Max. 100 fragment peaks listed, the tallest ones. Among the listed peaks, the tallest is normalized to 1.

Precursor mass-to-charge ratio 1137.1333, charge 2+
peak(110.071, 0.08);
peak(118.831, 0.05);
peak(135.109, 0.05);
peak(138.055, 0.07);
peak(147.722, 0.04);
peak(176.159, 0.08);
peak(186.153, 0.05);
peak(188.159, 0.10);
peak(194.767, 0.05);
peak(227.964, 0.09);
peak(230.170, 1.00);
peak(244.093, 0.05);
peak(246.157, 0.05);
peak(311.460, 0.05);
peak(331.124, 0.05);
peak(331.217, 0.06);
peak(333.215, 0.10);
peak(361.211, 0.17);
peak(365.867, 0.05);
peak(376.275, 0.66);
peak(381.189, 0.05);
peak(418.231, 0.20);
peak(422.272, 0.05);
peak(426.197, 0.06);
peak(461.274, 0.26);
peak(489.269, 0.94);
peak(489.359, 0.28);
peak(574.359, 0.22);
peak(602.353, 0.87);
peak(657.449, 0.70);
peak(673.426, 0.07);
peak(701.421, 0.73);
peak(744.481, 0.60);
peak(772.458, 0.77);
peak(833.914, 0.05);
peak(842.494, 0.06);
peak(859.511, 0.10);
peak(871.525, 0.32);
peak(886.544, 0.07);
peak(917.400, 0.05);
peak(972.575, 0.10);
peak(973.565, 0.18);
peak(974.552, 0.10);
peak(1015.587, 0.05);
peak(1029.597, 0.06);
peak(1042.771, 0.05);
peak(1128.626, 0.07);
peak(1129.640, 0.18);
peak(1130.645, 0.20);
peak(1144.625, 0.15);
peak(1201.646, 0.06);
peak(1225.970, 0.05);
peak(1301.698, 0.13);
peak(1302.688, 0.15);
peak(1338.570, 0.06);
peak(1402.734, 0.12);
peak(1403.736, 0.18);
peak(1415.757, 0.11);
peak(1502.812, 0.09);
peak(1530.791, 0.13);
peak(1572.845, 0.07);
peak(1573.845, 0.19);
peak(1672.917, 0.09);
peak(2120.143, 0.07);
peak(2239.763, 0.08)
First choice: [TMT6plex]-MGAIVAVTGDGVNDSPALK[TMT6plex]
Confidence: 0.99
Formula: C93[13C]8H171N23[15N]2O31S | Monoisotopic mass: 2272.2503 Da | Precursor error: +0.8 ppm | Share of listed intensity explained: 78% | Bonds covered: 16 of 18 | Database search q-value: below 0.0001 | Measured neutral mass: 2272.252 Da | Order not fixed by the main ion series: V12-N13, P16-A17
Interpreted peaks:
376.28 y1 +K[TMT6plex]
489.36 y2 +L
657.45 y4 +PA
744.48 y5 +S
859.51 y6 +D
1129.64 y9 +GVN
1301.70 y11 +GD
1402.73 y12 +T
1572.85 y14 +AV
361.21 b1 +[TMT6plex]-M
418.23 b2 +G
489.27 b3 +A
602.35 b4 +I
701.42 b5 +V
772.46 b6 +A
871.53 b7 +V
972.58 b8 +T
1029.60 b9 +G
1144.63 b10 +D
1201.65 b11 +G
333.22 a1
461.27 a3
574.36 a4
673.43 a5
1128.63 precursor-NH3 2+
331.12 internal TGDG
230.17 tag ion
1130.65 y9 13C
1403.74 y12 13C

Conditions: In terms of species, the sample is from Drosophila melanogaster. The sample: material: embryos; time: 18-24 h after egg laying; extract: anti-HA immunoprecipitation; mixed conditions: BRWD3-HA IP and Oregon-R control IP, 3 replicates each. Proteins were subjected to digestion with trypsin. Instrument: Orbitrap Fusion (fragmentation by HCD).